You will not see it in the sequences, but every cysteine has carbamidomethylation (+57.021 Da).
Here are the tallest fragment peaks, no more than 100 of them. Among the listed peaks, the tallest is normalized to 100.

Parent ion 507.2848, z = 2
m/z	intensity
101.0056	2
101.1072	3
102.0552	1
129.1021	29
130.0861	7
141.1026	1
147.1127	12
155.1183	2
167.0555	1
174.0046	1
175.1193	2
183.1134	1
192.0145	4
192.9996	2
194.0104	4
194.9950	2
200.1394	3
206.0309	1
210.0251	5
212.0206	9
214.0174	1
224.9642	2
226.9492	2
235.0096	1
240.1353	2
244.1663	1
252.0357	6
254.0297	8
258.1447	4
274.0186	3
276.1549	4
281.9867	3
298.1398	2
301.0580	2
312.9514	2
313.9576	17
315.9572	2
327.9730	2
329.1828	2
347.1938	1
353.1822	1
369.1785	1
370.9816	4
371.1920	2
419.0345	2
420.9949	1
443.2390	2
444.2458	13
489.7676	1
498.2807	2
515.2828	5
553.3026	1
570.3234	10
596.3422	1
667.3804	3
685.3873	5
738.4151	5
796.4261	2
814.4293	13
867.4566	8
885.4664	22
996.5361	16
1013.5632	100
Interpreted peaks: a1+ at 101.1072, imm E at 102.0552, y1-H2O+ at 129.1021, y1-NH3+ at 130.0861, y1+ at 147.1127, b2-NH3+ at 183.1134, b2+ at 200.1394, int(APA) at 240.1353, y5++ at 258.1447, y2+ at 276.1549, int(PAE) at 298.1398, b3+ at 329.1828, y3+ at 347.1938, int(AEK(+42.01)-H2O) at 353.1822, int(APAE) at 369.1785, int(AEK(+42.01)) at 371.1920, y8++ at 443.2390, y4+ at 444.2458, prec-H2O++ at 498.2807, y5+ at 515.2828, b5-NH3+ at 553.3026, b5+ at 570.3234, b6+ at 667.3804, y6+ at 685.3873, b7+ at 738.4151, y7-H2O+ at 796.4261, y7+ at 814.4293, b8+ at 867.4566, y8+ at 885.4664, prec+ at 1013.5632
Sequence: KAEK(+42.01)APAEK
Conf.: fairly confident
Also possible: none found
PTMs: acetylation on K4 | Mass error: -0.3 ppm | Cleavages seen: 8 of 8 | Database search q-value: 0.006 | Measured neutral mass: 1012.555 Da | Residues the ladder does not order: none

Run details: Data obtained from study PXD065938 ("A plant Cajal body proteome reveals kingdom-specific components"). Taxon: Nicotiana benthamiana. Proteins were proteolysed with trypsin. Where isotope peaks gave a fragment's charge, it was converted to its singly charged m/z.